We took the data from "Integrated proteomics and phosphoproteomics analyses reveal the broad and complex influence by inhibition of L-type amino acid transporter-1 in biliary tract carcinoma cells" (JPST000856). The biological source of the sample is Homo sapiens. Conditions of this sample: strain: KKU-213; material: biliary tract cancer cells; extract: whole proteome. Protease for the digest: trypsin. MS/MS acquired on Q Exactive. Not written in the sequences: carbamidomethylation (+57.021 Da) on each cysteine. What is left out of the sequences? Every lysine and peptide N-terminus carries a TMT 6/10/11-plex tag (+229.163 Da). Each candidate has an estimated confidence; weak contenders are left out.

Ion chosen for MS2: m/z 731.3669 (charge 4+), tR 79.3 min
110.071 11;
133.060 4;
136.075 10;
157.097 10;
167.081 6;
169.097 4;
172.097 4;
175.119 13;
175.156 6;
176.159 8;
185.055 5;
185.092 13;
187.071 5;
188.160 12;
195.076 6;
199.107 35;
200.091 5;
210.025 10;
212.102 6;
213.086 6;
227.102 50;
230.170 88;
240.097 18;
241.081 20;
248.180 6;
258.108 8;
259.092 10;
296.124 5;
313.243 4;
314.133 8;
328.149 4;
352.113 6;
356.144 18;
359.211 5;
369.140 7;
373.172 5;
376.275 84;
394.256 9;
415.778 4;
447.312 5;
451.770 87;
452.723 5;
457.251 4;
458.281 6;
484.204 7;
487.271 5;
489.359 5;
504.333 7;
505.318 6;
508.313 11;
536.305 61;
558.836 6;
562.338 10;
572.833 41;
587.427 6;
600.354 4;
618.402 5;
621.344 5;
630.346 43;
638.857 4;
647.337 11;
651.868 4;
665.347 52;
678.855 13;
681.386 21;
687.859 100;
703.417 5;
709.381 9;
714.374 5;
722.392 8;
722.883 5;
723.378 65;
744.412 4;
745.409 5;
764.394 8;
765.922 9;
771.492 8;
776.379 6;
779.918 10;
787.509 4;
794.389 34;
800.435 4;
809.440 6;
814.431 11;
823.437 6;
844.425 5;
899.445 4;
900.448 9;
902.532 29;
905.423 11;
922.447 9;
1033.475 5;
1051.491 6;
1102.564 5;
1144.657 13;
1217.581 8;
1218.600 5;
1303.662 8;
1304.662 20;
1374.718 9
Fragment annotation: {"376.275": "y1 +K", "536.305": "y2 +C", "665.347": "y3 +E", "794.389": "y4 +E", "922.447": "y5 +Q", "1051.491": "y6 +E", "587.427": "b1 +K", "787.509": "b3 +AE", "394.256": "b3++", "902.532": "b4 +D", "451.770": "b4++", "508.313": "b5++ +I", "1144.657": "b6 +E", "572.833": "b6++", "630.346": "b7++ +N(+0.98)", "1374.718": "b8 +D", "687.859": "b8++", "723.378": "b9++ +A", "779.918": "b10++ +L", "823.437": "b11++ +S", "647.337": "y3-H2O", "776.379": "y4-H2O", "905.423": "y5-NH3", "452.723": "y5-H2O++", "1033.475": "y6-H2O", "621.344": "b7-H2O++", "678.855": "b8-H2O++", "714.374": "b9-H2O++", "814.431": "b11-H2O++", "157.097": "internal SP-CO", "167.081": "internal SP-H2O", "185.092": "internal SP", "187.071": "internal DA", "199.107": "internal PE-CO", "227.102": "internal PE", "240.097": "internal EQ-H2O", "241.081": "internal EE-H2O", "258.108": "internal EQ", "259.092": "internal EE", "296.124": "internal SPE-H2O", "314.133": "internal SPE", "356.144": "internal PEE", "484.204": "internal PEEQ", "230.170": "tag ion"}
Best match: KAEDIEN(+0.98)DALSPEEQEECK, 99%
Chemical formula: C114[13C]12H203N26[15N]3O47S
Error: -1.2 ppm
Matched intensity: 74%
Bond coverage: 16 of 18
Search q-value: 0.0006
Source protein: E3 SUMO-protein ligase RanBP2 (RANBP2, P49792)
Taxon: Homo sapiens
Neutral mass: 2921.438 Da
Residues the ladder does not order: A2-E3, P12-E13